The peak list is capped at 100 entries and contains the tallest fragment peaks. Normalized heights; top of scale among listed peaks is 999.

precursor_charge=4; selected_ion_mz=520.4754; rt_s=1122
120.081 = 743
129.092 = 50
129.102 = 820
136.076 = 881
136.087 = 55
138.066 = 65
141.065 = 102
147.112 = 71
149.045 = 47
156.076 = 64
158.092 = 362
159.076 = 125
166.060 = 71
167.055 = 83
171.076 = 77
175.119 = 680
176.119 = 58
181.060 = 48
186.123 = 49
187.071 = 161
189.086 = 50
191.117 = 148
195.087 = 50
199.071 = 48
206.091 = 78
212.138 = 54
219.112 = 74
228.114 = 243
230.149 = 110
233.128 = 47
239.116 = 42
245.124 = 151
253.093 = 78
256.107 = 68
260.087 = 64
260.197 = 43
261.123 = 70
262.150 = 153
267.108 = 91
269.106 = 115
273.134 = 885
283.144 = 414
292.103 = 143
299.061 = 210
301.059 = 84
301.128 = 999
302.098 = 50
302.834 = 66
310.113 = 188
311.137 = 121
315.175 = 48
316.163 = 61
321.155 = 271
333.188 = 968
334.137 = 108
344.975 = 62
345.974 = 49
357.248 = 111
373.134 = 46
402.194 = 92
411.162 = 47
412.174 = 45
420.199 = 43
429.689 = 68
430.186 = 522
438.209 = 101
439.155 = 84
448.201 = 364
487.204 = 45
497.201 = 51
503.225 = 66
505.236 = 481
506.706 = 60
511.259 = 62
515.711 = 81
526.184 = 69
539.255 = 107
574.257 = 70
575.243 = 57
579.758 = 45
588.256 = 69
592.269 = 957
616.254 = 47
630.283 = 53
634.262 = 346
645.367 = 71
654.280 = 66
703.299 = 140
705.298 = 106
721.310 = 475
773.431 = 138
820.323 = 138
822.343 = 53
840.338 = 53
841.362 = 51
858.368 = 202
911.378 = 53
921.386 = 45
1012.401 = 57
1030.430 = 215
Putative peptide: HYFADADTKGDHESGDASR
Probability correct: 99%
Close rivals: none close
Monoisotopic mass: 2077.8726 Da | Precursor mass error: -0.0 ppm | Share of listed intensity explained: 75% | Stretches of unproven order: H1-Y2, A4-D5, G15-D16
Matched peaks: 120.081 -> imm F, 136.076 -> imm Y, 141.065 -> int(AS-H2O), 158.092 -> y1-NH3, 159.076 -> int(AS), 175.119 -> y1, 186.123 -> int(KG), 187.071 -> int(AD), 191.117 -> int(FA-CO), 212.138 -> int(TK-H2O), 219.112 -> int(FA), 230.149 -> int(TK), 239.116 -> int(HE-CO), 245.124 -> y2-NH3, 253.093 -> int(DH), 260.087 -> int(SGD), 262.150 -> y2, 267.108 -> int(HE), 273.134 -> a2, 283.144 -> int(YF-CO), 301.128 -> b2, 302.098 -> int(DAD), 310.113 -> int(GDH), 311.137 -> int(YF), 315.175 -> y3-H2O, 316.163 -> y3-NH3, 333.188 -> y3, 334.137 -> int(FAD), 373.134 -> int(ADAD), 411.162 -> int(HESG), 420.199 -> a3, 429.689 -> y8(2+), 430.186 -> b3-H2O, 438.209 -> int(KGDH), 439.155 -> int(GDHE), 448.201 -> b3, 487.204 -> y9(2+), 497.201 -> int(YFAD), 505.236 -> y5, 506.706 -> y10-H2O(2+), 515.711 -> y10(2+), 574.257 -> y6-H2O, 575.243 -> y6-NH3, 579.758 -> y11(2+), 592.269 -> y6, 616.254 -> b5-H2O, 630.283 -> y12(2+), 634.262 -> b5, 703.299 -> y7-H2O, 705.298 -> b6, 721.310 -> y7, 820.323 -> b7, 858.368 -> y8, 1012.401 -> y10-H2O, 1030.430 -> y10

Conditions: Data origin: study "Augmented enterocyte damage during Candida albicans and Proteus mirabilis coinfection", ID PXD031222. The study covers Candida albicans and Proteus mirabilis HI4320. Sample conditions: strain: HI4320; medium: KBM cell culture medium; treatment: none (unconditioned medium); time: 5 h. Digested with trypsin. MS used: Q Exactive HF.